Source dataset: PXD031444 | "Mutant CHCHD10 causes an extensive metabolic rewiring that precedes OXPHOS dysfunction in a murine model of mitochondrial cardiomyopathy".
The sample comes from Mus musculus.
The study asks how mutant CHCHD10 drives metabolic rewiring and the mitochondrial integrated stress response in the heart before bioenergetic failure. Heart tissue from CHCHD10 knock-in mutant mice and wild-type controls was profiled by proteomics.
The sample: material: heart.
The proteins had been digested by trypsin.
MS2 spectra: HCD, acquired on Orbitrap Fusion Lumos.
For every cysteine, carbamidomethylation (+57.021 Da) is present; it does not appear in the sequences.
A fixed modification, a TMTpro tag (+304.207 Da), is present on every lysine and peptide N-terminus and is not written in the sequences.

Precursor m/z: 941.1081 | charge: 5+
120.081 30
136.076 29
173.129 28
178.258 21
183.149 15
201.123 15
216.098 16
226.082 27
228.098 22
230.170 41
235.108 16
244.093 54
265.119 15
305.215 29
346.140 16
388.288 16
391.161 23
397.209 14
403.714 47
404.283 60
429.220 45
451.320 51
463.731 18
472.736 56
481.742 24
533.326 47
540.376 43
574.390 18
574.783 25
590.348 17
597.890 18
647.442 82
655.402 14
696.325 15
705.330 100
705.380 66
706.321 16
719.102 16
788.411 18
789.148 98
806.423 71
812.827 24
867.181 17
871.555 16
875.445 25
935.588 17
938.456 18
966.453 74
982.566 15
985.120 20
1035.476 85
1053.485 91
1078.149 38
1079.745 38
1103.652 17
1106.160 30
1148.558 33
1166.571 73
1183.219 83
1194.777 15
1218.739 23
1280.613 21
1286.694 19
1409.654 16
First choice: VEGDTCSLNEFSITGSTYAPIGEVQKDDKPVK (very strong, 99%)
Molecular formula: C182[13C]28H338N42[15N]8O67S
Monoisotopic mass: 4700.5001 Da
Intensity explained: 73%
From protein: Sarcoplasmic/endoplasmic reticulum calcium ATPase 2 (Atp2a2, O55143)
Organism: Mus musculus
Observed mass: 4700.504 Da
Order not fixed by the main ion series: F11-I13, T14-T17, P20-I21, G22-E23, P30-V31
Fragment matches: 120.08 [immonium F], 136.08 [immonium Y], 173.13 [SL-CO internal], 201.12 [SL internal], 216.10 [NE-CO internal], 226.08 [NE-H2O internal], 235.11 [FS internal], 244.09 [NE internal], 265.12 [TY internal], 305.22 [tag ion], 391.16 [NEF internal], 397.21 [PIGE internal], 404.28 [b1], 451.32 [y1], 533.33 [b2], 540.38 [y4 2+], 590.35 [b3], 597.89 [y5 2+], 647.44 [y3], 655.40 [y6 2+], 705.38 [b4], 719.10 [y11 3+], 788.41 [b5-H2O], 789.15 [y13 3+], 806.42 [b5], 812.83 [y14 3+], 867.18 [y15 3+], 871.56 [y7 2+], 935.59 [y8 2+], 938.46 [a6], 966.45 [b6], 982.57 [y19 3+], 985.12 [y9 2+], 1035.48 [b7-H2O], 1053.49 [b7], 1078.15 [y11 2+], 1079.75 [y4], 1148.56 [b8-H2O], 1166.57 [b8], 1183.22 [y13 2+], 1194.78 [y5], 1218.74 [y14 2+], 1280.61 [b9], 1409.65 [b10]